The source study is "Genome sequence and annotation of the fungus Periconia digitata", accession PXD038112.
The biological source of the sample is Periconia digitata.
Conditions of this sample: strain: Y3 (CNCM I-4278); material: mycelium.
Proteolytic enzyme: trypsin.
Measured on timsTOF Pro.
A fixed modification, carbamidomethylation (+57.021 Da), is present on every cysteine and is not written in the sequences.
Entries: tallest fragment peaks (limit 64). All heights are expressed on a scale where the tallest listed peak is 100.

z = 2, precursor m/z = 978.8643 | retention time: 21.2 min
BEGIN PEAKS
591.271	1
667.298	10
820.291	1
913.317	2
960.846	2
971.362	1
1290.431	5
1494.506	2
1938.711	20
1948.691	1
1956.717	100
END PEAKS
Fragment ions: y_6 at 667.298, y_7 +E(al) at 820.291, y_15 at 1494.506, b_6 at 591.271, b_13 at 1290.431, b_18(2+) at 913.317, precursor at 1956.717
Best hit: LYEGGAGGDDDSEPGHDEL with an aluminium ion in place of three protons (+23.958 Da); the site is not settled - 40%
Measured neutral mass: 1955.714 Da